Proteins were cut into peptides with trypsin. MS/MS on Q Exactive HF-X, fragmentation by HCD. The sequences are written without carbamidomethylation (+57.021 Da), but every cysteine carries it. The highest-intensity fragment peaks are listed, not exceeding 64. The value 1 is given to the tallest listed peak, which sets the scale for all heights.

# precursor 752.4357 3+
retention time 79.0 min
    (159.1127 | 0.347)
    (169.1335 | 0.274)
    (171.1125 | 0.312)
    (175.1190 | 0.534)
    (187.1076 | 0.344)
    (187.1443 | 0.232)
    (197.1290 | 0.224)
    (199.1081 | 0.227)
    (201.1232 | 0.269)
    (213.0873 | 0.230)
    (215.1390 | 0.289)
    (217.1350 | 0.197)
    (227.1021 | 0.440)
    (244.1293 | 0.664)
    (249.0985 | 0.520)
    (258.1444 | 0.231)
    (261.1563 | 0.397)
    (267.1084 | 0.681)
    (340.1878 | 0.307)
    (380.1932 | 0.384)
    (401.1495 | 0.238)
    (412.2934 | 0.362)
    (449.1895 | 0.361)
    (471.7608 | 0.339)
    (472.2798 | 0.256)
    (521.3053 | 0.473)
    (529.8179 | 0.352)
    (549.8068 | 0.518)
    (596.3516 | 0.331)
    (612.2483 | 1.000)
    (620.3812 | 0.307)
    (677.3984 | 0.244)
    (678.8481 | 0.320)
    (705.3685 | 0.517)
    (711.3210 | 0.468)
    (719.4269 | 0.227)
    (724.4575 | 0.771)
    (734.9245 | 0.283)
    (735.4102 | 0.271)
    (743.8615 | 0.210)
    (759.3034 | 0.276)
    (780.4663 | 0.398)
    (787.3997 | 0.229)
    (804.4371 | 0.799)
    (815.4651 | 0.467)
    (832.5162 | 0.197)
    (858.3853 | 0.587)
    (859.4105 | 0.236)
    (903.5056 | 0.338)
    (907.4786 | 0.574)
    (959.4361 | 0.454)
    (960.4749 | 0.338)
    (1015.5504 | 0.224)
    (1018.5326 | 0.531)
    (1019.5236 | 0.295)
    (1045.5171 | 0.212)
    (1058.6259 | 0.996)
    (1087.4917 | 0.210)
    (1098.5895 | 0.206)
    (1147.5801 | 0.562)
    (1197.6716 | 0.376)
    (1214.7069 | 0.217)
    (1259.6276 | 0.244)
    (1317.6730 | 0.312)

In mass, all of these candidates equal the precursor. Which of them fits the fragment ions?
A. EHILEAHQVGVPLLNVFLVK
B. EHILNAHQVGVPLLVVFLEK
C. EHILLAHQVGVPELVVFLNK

C
The b and y ion matches total 3 for A, 2 for B and 12 for C.

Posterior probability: 0.99
Peak annotations: y2 = 261.1563, y4 = 521.3053, y5 = 620.3812, y9 = 1058.6259, y9(2+) = 529.8179, y11 = 1214.7069, b2 = 267.1084, b3 = 380.1932, b6 = 677.3984, b8(2+) = 471.7608, b10(2+) = 549.8068, b11 = 1197.6716, y2-NH3 = 244.1293, y8-H2O(2+) = 472.2798, b2-H2O = 249.0985, internal PEL = 340.1878